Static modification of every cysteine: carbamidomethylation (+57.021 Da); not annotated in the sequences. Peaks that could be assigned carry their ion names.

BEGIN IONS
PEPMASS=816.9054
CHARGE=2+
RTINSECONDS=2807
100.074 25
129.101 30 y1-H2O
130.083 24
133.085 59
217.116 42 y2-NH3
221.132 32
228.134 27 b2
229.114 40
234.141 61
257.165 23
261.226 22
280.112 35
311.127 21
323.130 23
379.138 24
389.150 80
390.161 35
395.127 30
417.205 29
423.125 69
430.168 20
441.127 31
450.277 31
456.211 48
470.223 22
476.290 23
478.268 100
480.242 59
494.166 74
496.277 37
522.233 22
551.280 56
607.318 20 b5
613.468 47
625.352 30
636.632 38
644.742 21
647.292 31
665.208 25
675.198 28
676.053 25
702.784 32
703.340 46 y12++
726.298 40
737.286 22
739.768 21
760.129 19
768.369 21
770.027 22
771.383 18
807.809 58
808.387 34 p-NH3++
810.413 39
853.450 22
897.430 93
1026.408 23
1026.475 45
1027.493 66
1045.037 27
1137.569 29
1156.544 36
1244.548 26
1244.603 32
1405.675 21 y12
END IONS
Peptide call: LNIHEYQGAELMSK
Confidence in the match: fairly high, 90%
Alternatives: none in contention
Modified residues: none; Elemental formula: C71H113N19O23S; Precursor error: -0.9 ppm; Explained intensity: 10%; Backbone bonds with an ion: 2 of 13; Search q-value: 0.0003; Source protein: Succinate--CoA ligase [ADP-forming] subunit beta, mitochondrial (L484_005931, W9R0G6)

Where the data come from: The material is from Morus alba. Sample details: material: suspension culture cells; extract: total protein, phenol extraction, tryptic digest; treatment: control (unelicited); time: 72 h. Protease: trypsin. Fragment spectra were generated by CID and measured on 6550 iFunnel Q-TOF LC/MS.